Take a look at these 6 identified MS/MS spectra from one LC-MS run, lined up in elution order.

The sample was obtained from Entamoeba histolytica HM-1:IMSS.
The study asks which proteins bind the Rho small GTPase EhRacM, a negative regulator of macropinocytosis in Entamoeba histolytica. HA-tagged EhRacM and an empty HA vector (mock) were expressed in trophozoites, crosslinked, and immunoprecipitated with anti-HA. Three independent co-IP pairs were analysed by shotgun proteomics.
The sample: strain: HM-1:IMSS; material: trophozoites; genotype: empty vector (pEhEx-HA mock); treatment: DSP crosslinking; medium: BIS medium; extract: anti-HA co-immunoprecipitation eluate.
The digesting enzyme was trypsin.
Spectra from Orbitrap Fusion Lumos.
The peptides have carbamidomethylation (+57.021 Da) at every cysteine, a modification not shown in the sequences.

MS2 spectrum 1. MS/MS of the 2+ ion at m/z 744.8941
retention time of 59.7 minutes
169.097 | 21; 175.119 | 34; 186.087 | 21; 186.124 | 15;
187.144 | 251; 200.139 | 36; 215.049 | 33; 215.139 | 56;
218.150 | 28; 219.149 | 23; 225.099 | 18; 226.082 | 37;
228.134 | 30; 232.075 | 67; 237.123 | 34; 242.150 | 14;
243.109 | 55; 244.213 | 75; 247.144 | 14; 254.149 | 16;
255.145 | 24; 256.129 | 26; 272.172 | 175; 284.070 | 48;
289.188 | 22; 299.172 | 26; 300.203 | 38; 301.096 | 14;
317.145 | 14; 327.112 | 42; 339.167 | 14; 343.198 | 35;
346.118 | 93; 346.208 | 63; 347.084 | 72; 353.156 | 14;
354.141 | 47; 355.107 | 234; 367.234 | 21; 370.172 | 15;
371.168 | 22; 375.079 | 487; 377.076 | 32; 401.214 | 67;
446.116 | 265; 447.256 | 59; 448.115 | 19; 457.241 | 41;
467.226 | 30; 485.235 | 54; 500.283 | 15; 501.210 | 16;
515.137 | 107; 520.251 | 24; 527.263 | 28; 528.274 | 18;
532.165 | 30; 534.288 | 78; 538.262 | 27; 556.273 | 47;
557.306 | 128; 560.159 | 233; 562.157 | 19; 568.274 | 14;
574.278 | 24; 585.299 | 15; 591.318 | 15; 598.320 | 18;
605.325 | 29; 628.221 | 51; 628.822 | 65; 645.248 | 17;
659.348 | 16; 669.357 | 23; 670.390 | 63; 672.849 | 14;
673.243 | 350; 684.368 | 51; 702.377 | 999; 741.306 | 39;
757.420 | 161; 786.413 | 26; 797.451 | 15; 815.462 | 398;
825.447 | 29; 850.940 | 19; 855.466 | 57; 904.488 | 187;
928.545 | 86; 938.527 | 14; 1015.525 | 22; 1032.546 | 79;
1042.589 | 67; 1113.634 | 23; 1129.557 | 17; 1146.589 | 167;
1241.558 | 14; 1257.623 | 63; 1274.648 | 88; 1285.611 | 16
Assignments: 187.14 (a2); 904.49 (y8); 272.17 (y2); 1146.59 (y10); 757.42 (y7); 557.31 (y5); 1274.65 (y11); 1032.55 (y9); 401.21 (y3); 628.82 (y11-H2O^2); 1257.62 (y11-NH3); 670.39 (y6); 215.14 (b2); 457.24 (b4); 343.20 (b3); 175.12 (y1); 255.15 (y2-NH3); 1015.53 (y9-NH3); 371.17 (internal-QNQ); 1129.56 (y10-NH3); 500.28 (y4); 585.30 (b5); 568.27 (b5-NH3)
Best candidate: TIQNQFSLGVEPR
ID confidence: 0.99

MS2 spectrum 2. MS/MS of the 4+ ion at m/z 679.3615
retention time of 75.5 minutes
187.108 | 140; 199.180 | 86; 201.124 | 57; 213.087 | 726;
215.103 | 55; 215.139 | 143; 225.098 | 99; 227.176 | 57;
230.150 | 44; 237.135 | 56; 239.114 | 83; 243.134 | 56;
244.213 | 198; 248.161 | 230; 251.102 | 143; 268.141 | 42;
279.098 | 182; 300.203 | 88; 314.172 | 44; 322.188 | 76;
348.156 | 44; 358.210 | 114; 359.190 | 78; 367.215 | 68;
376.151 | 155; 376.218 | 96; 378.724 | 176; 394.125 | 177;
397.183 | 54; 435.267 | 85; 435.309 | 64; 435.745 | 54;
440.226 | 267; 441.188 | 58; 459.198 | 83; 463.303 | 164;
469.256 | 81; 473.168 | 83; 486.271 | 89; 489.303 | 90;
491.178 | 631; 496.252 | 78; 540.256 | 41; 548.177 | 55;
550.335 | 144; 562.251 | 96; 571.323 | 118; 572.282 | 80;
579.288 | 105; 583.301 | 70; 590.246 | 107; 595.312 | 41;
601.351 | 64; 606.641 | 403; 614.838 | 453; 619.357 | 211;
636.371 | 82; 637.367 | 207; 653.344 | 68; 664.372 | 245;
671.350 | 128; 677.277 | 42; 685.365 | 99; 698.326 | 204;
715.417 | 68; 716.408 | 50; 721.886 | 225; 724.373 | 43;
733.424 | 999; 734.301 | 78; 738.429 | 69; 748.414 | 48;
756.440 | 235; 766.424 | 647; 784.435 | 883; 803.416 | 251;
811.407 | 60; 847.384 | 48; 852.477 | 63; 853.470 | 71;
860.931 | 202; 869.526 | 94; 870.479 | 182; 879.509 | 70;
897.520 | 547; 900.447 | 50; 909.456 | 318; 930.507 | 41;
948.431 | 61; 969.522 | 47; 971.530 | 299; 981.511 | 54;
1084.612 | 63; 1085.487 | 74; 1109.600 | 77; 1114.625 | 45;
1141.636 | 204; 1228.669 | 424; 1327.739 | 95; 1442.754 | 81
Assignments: 733.42 (y6); 784.44 (b7); 213.09 (internal-PD); 766.42 (b7-H2O); 491.18 (internal-PDYD); 897.52 (b8); 614.84 (y11^2); 1228.67 (y11); 606.64 (y16^3); 909.46 (y16^2); 971.53 (y8); 803.42 (y14^2); 664.37 (y12^2); 756.44 (a7); 248.16 (y2); 721.89 (y13^2); 619.36 (b6-H2O); 637.37 (b6); 1141.64 (y10); 860.93 (y15^2); 870.48 (y7); 279.10 (internal-DY); 394.13 (internal-DYD); 463.30 (b4); 376.15 (internal-PDY); 550.34 (b5); 251.10 (internal-DY-CO); 215.14 (internal-IT); 187.11 (internal-VS); 571.32 (y10^2); 358.21 (y3-H2O); 590.25 (internal-PDYDV); 225.10 (internal-HS); 376.22 (y3); 1327.74 (y12); 869.53 (a8); 489.30 (y4); 486.27 (y8^2); 199.18 (a2); 239.11 (internal-TH); 459.20 (internal-HSSF); 636.37 (y5); 1442.75 (y13); 359.19 (y3-NH3); 1109.60 (b10); 879.51 (b8-H2O); 367.22 (y6^2); 715.42 (y6-H2O); 435.31 (a4); 1084.61 (y9); 852.48 (y7-H2O); 227.18 (b2); 237.14 (internal-VH); 215.10 (internal-DV); 435.75 (y7^2); 900.45 (y16-H2O^2); 230.15 (y2-H2O); 677.28 (internal-PDYDVS)
Best candidate: LLVHSSFIPDYDVSGITHPFLQTK
ID confidence: 0.99

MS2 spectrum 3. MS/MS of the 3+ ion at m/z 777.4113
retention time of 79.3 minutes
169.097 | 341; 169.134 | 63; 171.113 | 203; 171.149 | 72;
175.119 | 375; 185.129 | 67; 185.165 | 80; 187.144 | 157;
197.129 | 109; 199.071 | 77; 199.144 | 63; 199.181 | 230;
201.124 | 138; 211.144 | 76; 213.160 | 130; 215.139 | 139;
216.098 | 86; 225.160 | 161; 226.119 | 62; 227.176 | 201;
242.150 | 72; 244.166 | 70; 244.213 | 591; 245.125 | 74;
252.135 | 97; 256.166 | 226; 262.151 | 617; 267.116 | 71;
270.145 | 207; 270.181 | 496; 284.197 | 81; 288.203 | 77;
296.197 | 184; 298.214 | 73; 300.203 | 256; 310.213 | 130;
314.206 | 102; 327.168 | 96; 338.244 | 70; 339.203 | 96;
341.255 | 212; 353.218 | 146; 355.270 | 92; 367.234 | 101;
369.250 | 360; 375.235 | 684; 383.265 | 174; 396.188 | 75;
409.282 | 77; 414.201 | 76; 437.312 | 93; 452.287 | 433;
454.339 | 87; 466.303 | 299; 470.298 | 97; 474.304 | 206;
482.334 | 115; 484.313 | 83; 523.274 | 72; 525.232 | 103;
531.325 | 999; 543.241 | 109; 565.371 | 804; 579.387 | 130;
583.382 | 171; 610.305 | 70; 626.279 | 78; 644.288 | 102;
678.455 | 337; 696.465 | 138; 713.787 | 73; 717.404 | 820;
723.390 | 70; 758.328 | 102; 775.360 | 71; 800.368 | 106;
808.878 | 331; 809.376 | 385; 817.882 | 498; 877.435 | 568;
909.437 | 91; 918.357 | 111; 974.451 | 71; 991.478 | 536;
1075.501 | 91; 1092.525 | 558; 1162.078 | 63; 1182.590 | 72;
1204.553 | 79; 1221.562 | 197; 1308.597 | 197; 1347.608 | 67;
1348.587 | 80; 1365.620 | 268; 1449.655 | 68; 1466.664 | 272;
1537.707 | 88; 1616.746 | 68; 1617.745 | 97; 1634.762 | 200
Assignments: 531.33 (y5); 717.40 (y6); 565.37 (b6-H2O); 375.24 (y3); 262.15 (y2); 877.44 (y7); 1092.53 (y9); 991.48 (y8); 817.88 (y15^2); 270.18 (b3); 809.38 (y15-NH3^2); 175.12 (y1); 369.25 (b4); 169.10 (internal-PA); 678.46 (b7-H2O); 808.88 (y15-H2O^2); 1466.66 (y13); 1365.62 (y12); 256.17 (internal-GVV); 341.26 (a4); 270.15 (internal-PAT); 474.30 (y4); 171.11 (b2); 1634.76 (y15); 1308.60 (y11); 1221.56 (y10); 296.20 (internal-VLT-H2O); 583.38 (b6); 187.14 (internal-LT-CO); 215.14 (internal-LT); 201.12 (internal-IS); 696.47 (b7); 213.16 (internal-VL); 482.33 (b5); 543.24 (internal-PATGSE); 197.13 (internal-LT-H2O); 314.21 (internal-VLT); 1617.75 (y15-NH3); 252.14 (internal-PAT-H2O); 327.17 (internal-PATG); 1075.50 (y9-NH3); 1537.71 (y14); 454.34 (a5); 216.10 (internal-TN); 185.17 (internal-VL-CO); 1348.59 (y12-NH3); 211.14 (internal-IP); 414.20 (internal-PATGS); 245.13 (y2-NH3); 171.15 (internal-VV-CO); 974.45 (y8-NH3); 1616.75 (y15-H2O); 1449.66 (y13-NH3); 1347.61 (y12-H2O); 199.14 (internal-VV)
Best candidate: IGVVLTIPATGSETNCWGVISR
ID confidence: 0.99

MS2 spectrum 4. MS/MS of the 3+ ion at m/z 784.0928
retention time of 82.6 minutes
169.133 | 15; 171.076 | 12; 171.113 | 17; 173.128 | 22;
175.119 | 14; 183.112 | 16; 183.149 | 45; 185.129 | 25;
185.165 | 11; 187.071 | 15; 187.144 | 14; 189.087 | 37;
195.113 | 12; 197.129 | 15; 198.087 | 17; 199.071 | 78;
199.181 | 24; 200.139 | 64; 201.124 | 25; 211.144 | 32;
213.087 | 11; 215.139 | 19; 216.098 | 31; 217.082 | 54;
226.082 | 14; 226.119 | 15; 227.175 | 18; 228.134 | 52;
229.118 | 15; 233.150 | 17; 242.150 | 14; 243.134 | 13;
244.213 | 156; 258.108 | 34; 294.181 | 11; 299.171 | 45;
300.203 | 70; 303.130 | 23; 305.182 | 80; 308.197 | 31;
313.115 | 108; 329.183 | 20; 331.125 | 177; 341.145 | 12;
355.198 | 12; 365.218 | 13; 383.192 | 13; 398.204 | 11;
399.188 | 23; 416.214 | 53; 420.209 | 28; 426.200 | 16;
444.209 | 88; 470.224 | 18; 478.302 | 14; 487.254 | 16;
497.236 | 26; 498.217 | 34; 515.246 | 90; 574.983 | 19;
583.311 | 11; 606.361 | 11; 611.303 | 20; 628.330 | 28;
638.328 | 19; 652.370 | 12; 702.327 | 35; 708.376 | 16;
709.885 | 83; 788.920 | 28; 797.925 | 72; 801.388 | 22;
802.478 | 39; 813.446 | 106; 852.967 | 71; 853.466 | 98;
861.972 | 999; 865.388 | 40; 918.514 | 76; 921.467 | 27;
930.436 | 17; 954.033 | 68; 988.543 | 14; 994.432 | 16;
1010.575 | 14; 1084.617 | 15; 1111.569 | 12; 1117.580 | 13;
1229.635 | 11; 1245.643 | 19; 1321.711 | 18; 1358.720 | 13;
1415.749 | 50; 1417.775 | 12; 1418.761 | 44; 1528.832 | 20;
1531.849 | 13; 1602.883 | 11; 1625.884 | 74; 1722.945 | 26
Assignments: 861.97 (y16^2); 331.13 (b3); 313.12 (b3-H2O); 813.45 (y15^2); 853.47 (y16-NH3^2); 515.25 (b5); 444.21 (b4); 305.18 (y3); 199.07 (b2-H2O); 918.51 (y17^2); 1625.88 (y15); 852.97 (y16-H2O^2); 954.03 (y18^2); 200.14 (internal-NI-CO); 217.08 (b2); 416.21 (a4); 228.13 (internal-NI); 1415.75 (y13); 183.15 (internal-LP-CO); 299.17 (internal-NIA); 802.48 (y7); 189.09 (a2); 258.11 (internal-QE); 498.22 (b5-NH3); 211.14 (internal-LP); 216.10 (internal-TN); 308.20 (internal-LPP); 628.33 (b6); 420.21 (y4); 497.24 (b5-H2O); 1722.95 (y16); 185.13 (internal-IA); 201.12 (internal-ID-CO); 199.18 (internal-LI-CO); 303.13 (a3); 611.30 (b6-NH3); 1528.83 (y14); 329.18 (internal-TNI); 1245.64 (y11); 227.18 (internal-LI); 171.11 (internal-IG); 198.09 (internal-TN-H2O); 708.38 (y13^2); 487.25 (a5); 426.20 (b4-H2O); 187.07 (internal-AD); 229.12 (internal-ID); 242.15 (internal-LQ); 1010.58 (y19^2); 478.30 (internal-PPIGL); 988.54 (y9); 1358.72 (y12); 1117.58 (y10); 365.22 (internal-PPIG); 195.11 (internal-PP); 606.36 (internal-PPIGLQ)
Best candidate: DTNIALPPIGLQEADRLIDGTK
ID confidence: 0.99

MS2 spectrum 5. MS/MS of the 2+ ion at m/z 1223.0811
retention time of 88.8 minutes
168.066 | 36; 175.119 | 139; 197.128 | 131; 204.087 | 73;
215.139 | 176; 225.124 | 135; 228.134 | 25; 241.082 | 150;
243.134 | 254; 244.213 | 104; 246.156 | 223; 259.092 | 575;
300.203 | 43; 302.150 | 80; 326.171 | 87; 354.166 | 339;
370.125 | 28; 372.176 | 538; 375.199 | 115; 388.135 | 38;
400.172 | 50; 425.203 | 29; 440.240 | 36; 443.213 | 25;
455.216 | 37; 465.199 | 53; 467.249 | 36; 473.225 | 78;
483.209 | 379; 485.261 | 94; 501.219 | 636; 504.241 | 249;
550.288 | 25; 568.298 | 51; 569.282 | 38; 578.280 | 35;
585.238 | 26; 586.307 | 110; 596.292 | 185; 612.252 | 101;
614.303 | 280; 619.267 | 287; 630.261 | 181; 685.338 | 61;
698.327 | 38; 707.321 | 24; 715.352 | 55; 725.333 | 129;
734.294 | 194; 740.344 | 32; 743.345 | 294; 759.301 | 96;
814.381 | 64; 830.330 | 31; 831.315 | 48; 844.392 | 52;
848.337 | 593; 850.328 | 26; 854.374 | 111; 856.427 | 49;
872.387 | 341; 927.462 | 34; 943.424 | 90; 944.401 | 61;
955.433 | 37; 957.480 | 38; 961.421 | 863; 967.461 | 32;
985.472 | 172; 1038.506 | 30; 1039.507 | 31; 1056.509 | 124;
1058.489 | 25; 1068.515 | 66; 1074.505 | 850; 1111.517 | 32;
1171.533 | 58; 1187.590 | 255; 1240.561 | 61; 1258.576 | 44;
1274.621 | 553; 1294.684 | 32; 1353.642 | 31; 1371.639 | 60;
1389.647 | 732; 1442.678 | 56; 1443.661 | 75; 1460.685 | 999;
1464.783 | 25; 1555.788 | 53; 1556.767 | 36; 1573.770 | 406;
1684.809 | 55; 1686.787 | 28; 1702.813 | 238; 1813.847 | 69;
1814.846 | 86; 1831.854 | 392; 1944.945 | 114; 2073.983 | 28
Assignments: 1460.69 (y13); 961.42 (y8); 1074.51 (y9); 1389.65 (y12); 501.22 (b4); 848.34 (y7); 259.09 (internal-EE); 1274.62 (y11); 372.18 (b3); 1573.77 (y14); 1831.85 (y16); 483.21 (b4-H2O); 872.39 (b7); 354.17 (b3-H2O); 743.35 (b6); 619.27 (y5); 614.30 (b5); 1187.59 (y10); 243.13 (b2); 504.24 (y4); 1702.81 (y15); 246.16 (y2); 734.29 (y6); 596.29 (b5-H2O); 215.14 (a2); 985.47 (b8); 241.08 (internal-EE-H2O); 175.12 (y1); 225.12 (b2-H2O); 725.33 (b6-H2O); 1056.51 (b9); 375.20 (y3); 1944.95 (y17); 854.37 (b7-H2O); 586.31 (a5); 485.26 (internal-IEEI); 1814.85 (y16-H2O+i); 473.23 (a4); 1443.66 (y13-NH3); 1813.85 (y16-H2O); 1240.56 (b11-H2O); 944.40 (y8-NH3); 1171.53 (b10); 1442.68 (y13-H2O); 715.35 (a6); 1684.81 (y15-H2O); 844.39 (a7); 831.32 (y7-NH3); 1258.58 (b11); 957.48 (a8); 967.46 (b8-H2O); 1039.51 (b9-H2O+i); 1353.64 (b12-H2O); 830.33 (y7-H2O); 1038.51 (b9-H2O); 2073.98 (y18); 228.13 (internal-LN); 443.21 (internal-EELA)
Best candidate: EIEEIEELADSIILNDDEEAR
ID confidence: 0.99

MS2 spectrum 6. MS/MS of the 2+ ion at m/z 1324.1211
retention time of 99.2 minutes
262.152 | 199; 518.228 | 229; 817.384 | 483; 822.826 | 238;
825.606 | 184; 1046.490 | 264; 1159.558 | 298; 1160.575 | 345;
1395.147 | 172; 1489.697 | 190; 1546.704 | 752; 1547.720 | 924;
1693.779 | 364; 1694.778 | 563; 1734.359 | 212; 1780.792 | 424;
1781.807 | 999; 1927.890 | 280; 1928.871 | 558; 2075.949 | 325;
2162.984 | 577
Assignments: 1547.72 (y14+i); 1546.70 (y14); 1694.78 (y15+i); 817.38 (y7); 1780.79 (y16); 1693.78 (y15); 1159.56 (y10); 1927.89 (y17); 1046.49 (y9); 262.15 (y2); 1489.70 (y13)
Best candidate: IATEASFFSFGTNDLTQGTFSYSR
ID confidence: 0.90